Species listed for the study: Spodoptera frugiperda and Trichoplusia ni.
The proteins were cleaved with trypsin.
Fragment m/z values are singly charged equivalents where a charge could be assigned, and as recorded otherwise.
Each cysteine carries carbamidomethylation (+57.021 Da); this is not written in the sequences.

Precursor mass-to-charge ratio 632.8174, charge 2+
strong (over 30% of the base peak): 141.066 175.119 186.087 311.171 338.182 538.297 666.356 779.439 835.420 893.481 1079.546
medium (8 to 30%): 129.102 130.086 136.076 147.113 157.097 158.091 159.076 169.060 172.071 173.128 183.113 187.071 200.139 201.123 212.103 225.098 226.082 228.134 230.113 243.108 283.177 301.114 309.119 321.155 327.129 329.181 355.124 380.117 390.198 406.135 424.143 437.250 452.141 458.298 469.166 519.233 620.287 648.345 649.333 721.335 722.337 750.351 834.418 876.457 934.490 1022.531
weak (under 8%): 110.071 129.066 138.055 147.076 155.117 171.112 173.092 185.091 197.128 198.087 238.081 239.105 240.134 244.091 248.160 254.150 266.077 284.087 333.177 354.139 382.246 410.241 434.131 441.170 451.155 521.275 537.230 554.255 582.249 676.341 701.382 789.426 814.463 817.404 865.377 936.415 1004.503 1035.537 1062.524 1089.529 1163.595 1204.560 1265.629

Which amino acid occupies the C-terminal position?
R = arginine.

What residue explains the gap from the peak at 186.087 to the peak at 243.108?
The spacing comes out at 57.021. That corresponds to glycine (G), residue mass 57.021.

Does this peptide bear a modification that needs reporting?
No, none.

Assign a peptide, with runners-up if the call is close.
ANGENIQTVYR (confidence 99%)

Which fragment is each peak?
175.119 is y1, 338.182 is y2, 437.250 is y3, 538.297 is y4, 666.356 is y5, 779.439 is y6, 893.481 is y7, 1022.531 is y8, 1079.546 is y9, 186.087 is b2, 243.108 is b3, 321.155 is y2-NH3, 521.275 is y4-NH3, 648.345 is y5-H2O, 649.333 is y5-NH3, 876.457 is y7-NH3, 1062.524 is y9-NH3, 169.060 is b2-NH3, 225.098 is b3-H2O, 226.082 is b3-NH3, 354.139 is b4-H2O, 355.124 is b4-NH3, 469.166 is b5-NH3, 582.249 is b6-NH3, 158.091 is a2, 159.076 is int GE-CO, 172.071 is int NG, 173.128 is int TV-CO, 183.113 is int TV-H2O, 187.071 is int GE, 200.139 is int NI-CO, 201.123 is int TV, 212.103 is int QT-H2O, 228.134 is int NI, 230.113 is int QT, 244.091 is int EN, 301.114 is int NGE, 311.171 is int QTV-H2O, 329.181 is int QTV, 136.076 is Imm-Y